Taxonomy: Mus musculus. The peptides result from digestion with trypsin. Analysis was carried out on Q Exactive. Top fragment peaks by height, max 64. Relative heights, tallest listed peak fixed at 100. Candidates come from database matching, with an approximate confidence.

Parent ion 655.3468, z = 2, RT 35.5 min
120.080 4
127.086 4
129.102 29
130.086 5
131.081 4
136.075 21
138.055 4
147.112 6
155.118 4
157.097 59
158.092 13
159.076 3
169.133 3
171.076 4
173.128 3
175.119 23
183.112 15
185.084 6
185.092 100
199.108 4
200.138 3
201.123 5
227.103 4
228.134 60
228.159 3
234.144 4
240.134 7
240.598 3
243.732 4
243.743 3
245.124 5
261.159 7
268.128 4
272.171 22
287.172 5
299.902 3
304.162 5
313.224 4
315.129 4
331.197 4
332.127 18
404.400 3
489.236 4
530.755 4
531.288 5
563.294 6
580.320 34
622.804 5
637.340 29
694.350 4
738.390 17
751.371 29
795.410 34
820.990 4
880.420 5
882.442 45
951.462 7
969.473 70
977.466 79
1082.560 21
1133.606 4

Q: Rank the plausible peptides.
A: AGVLSSGTGPPNPR (99%)

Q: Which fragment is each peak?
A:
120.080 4 unassigned
127.086 4 unassigned
129.102 29 internal GV-CO
130.086 5 unassigned
131.081 4 internal GT-CO
136.075 21 unassigned
138.055 4 unassigned
147.112 6 unassigned
155.118 4 unassigned
157.097 59 internal GV
158.092 13 y1-NH3
159.076 3 internal GT
169.133 3 unassigned
171.076 4 unassigned
173.128 3 internal LS-CO
175.119 23 y1
183.112 15 internal LS-H2O
185.084 6 unassigned
185.092 100 unassigned
199.108 4 unassigned
200.138 3 a3
201.123 5 internal LS
227.103 4 unassigned
228.134 60 b3
228.159 3 unassigned
234.144 4 unassigned
240.134 7 unassigned
240.598 3 unassigned
243.732 4 unassigned
243.743 3 unassigned
245.124 5 unassigned
261.159 7 unassigned
268.128 4 unassigned
272.171 22 y2
287.172 5 unassigned
299.902 3 unassigned
304.162 5 unassigned
313.224 4 unassigned
315.129 4 unassigned
331.197 4 unassigned
332.127 18 unassigned
404.400 3 unassigned
489.236 4 unassigned
530.755 4 unassigned
531.288 5 unassigned
563.294 6 y5-NH3
580.320 34 y5
622.804 5 unassigned
637.340 29 y6
694.350 4 unassigned
738.390 17 y7
751.371 29 unassigned
795.410 34 y8
820.990 4 unassigned
880.420 5 unassigned
882.442 45 y9
951.462 7 y10-H2O
969.473 70 y10
977.466 79 unassigned
1082.560 21 y11
1133.606 4 unassigned

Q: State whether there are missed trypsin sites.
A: There are none.

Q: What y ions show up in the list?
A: y1, y2, y5, y6, y7, y8, y9, y10 and y11.